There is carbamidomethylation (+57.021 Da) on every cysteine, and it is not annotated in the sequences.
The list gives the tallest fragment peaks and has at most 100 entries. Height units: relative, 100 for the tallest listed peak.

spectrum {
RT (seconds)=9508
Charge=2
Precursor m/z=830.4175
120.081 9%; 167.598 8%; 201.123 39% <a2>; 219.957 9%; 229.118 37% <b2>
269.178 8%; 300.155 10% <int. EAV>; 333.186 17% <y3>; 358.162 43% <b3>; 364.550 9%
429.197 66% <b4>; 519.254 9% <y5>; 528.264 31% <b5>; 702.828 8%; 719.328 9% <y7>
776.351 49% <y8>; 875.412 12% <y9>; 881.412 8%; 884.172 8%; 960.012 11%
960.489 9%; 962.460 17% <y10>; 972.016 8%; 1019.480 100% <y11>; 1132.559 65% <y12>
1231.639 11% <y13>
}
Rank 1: DIEAVLGSVGAEADSAR
Probability: 99%
Other possibilities: n/a
Modifications: none | Calculated mass: 1658.8111 Da | Mass error: +5.6 ppm | Matched intensity: 85% | Source protein: Uncharacterized protein (PHYPA_001236, A0A2K1L9W1) | Residues: 22-38 | Taxon: Physcomitrium patens | Precursor neutral mass: 1658.820 Da

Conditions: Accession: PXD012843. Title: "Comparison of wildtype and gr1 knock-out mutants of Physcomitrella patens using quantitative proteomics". Sample: Physcomitrium patens. Sample conditions: material: protonema; treatment: low light; mixed genotypes: wild type background (plastid roGFP2 sensor line) and gr1 knockout. Protein digestion was performed with trypsin. Instrument: Q Exactive (fragmentation by HCD).